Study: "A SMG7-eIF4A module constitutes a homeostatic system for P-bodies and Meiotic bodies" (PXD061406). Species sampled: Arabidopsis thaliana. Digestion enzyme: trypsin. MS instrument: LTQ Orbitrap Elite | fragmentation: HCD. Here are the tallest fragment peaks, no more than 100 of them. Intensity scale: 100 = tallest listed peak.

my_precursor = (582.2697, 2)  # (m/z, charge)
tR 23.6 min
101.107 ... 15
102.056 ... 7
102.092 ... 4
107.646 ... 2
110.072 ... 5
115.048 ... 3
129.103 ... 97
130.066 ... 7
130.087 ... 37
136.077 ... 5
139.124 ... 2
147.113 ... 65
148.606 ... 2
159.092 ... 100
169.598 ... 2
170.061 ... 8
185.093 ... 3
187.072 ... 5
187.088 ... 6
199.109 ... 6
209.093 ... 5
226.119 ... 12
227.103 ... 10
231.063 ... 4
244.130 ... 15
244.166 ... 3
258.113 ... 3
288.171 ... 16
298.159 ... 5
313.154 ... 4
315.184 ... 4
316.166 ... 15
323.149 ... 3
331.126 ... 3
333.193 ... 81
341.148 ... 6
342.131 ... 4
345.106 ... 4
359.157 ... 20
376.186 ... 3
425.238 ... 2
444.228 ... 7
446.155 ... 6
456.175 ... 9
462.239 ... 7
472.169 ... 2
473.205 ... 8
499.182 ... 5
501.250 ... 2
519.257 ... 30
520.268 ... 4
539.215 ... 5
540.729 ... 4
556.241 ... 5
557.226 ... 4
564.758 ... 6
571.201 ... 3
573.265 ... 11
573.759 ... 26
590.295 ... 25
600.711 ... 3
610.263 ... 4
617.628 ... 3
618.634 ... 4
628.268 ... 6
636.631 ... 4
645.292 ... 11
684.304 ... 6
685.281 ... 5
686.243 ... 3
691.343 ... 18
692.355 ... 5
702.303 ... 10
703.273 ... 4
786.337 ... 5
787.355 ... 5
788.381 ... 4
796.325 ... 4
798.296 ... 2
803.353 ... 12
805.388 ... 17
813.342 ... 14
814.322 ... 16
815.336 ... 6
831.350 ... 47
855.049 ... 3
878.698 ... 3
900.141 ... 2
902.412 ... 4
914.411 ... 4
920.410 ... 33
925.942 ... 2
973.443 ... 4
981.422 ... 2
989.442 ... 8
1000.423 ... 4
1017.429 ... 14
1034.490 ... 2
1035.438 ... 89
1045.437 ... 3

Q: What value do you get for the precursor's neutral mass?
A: With 1.00728 as the proton mass, (m/z − 1.00728) × 2 = 1162.525 Da.

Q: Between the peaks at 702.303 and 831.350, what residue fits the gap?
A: The match is glutamate (E): gap 129.047, residue mass 129.043.

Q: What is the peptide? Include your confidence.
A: KDDNTAGEWK, confident

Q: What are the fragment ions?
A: {"y1": 147.11, "y2": 333.19, "y3": 462.24, "y4": 519.26, "y5": 590.30, "y6": 691.34, "y7": 805.39, "y8": 920.41, "y9": 1035.44, "b2": 244.13, "b3": 359.16, "b4": 473.21, "b6": 645.29, "b6 2+": 323.15, "b7": 702.30, "b8": 831.35, "b9": 1017.43, "y1-H2O": 129.10, "y1-NH3": 130.09, "y2-H2O": 315.18, "y2-NH3": 316.17, "y3-H2O": 444.23, "y4-H2O": 501.25, "y8-H2O": 902.41, "b2-H2O": 226.12, "b2-NH3": 227.10, "b3-H2O": 341.15, "b3-NH3": 342.13, "b4-NH3": 456.18, "b5-H2O": 556.24, "b5-NH3": 557.23, "b7-H2O": 684.30, "b7-NH3": 685.28, "b8-H2O": 813.34, "b8-NH3": 814.32, "a1": 101.11, "a8": 803.35, "precursor-H2O 2+": 573.27, "precursor-NH3 2+": 573.76, "int GE": 187.07, "int DD": 231.06, "int DNT": 331.13, "int DDN": 345.11, "int DDNT": 446.16, "imm(E)": 102.06, "imm(W)": 159.09}

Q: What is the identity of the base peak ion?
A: Ion imm(W) is the peak at m/z 159.092: the immonium ion of tryptophan.